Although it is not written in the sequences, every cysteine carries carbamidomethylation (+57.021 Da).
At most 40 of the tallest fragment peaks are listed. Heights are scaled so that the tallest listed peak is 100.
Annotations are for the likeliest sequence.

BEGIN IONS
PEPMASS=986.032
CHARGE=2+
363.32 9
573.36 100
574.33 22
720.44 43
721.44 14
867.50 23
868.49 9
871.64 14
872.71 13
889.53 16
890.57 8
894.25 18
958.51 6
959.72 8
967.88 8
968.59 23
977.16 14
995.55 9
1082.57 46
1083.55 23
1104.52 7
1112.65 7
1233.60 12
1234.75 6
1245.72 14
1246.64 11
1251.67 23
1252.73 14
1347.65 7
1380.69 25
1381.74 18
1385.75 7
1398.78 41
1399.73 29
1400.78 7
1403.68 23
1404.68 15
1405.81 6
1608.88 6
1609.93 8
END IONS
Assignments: y3 at 363.32 | y5 at 573.36 | y6 at 720.44 | y7 at 867.50 | y8 at 995.55 | y9 at 1082.57 | y10 at 1245.72 | y12 at 1403.68 | b8 at 889.53 | b10 at 1104.52 | b11 at 1251.67 | b12 at 1398.78 | b14 at 1608.88 | y12-H2O at 1385.75 | b8-H2O at 871.64 | b9-H2O at 958.51 | b11-H2O at 1233.60 | b12-H2O at 1380.69 | prec-H2O++ at 977.16 | y5 iso1 at 574.33 | y6 iso1 at 721.44 | y7 iso1 at 868.49 | b8 iso1 at 890.57 | y9 iso1 at 1083.55 | y10 iso1 at 1246.64 | b11 iso1 at 1252.73 | b12 iso1 at 1399.73 | y12 iso1 at 1404.68 | b14 iso1 at 1609.93
Peptide matches:
1) LLVELGTYSQFFPITSR - firm
PTMs: none | Explained intensity: 83% | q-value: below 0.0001 | Protein match: CUB domain-containing protein (A0A8W8LD51) | Residues the ladder does not order: L1-L5, G6-T7, P13-I14, T15-R17

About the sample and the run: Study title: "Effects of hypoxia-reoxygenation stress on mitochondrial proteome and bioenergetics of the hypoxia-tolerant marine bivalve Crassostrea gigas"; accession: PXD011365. Species of origin: Magallana gigas. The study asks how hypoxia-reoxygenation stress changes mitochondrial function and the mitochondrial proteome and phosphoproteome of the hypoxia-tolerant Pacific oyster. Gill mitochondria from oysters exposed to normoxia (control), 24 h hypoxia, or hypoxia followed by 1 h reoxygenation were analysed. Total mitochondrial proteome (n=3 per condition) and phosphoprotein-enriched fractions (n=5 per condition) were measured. Sample conditions: material: gill mitochondria; extract: phosphoprotein-enriched mitochondrial proteins. Enzyme used for proteolysis: trypsin. The fragment scans are low resolution (about ±0.5 m/z).